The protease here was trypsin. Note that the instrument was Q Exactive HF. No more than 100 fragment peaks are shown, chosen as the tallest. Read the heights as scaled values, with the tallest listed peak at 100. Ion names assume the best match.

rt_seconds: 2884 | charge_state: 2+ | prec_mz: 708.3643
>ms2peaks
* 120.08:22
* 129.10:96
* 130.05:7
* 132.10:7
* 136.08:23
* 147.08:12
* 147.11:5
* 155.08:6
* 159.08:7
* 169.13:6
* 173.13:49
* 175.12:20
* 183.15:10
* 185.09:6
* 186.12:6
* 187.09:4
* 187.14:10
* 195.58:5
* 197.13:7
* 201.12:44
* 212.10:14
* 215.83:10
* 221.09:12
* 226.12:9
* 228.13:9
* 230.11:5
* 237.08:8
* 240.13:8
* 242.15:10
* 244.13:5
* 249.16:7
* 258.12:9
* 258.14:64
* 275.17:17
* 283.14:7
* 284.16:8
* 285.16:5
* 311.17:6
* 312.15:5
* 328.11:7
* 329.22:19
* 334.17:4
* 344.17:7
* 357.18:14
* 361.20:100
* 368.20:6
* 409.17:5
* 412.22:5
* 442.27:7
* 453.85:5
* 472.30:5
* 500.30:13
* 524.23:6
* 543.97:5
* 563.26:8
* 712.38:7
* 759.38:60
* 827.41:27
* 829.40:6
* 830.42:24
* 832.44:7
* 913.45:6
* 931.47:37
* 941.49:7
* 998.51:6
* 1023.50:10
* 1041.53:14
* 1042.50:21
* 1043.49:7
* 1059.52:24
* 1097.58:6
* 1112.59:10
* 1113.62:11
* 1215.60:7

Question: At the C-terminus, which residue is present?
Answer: R (arginine).

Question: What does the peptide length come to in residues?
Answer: Residue count: 13.

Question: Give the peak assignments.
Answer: [(175.12, "y1"), (361.20, "y2"), (563.26, "y4"), (759.38, "y6"), (830.42, "y7"), (931.47, "y8"), (1059.52, "y9"), (1215.60, "y11"), (201.12, "b2"), (258.14, "b3"), (344.17, "y2-17"), (913.45, "y8-18"), (1042.50, "y9-17"), (240.13, "b3-18"), (173.13, "a2"), (169.13, "internal PV-28"), (197.13, "internal PV"), (212.10, "internal QT-18"), (228.13, "internal VQ"), (230.11, "internal QT"), (284.16, "internal PVS"), (285.16, "internal GVQ")]

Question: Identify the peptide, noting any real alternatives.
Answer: SLGVQTAPVSDWR
Match confidence: firm, 99%

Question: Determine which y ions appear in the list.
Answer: y1, y2, y4, y6, y7, y8, y9 and y11.

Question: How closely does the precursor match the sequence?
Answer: Compared with the calculated m/z (708.3675), the error amounts to -4.5 ppm.

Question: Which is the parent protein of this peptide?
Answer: Probable dipeptidyl peptidase 4 (dpp4, Q4WPH9, Aspergillus fumigatus), residues 631 to 643 (shared; other genes: 6).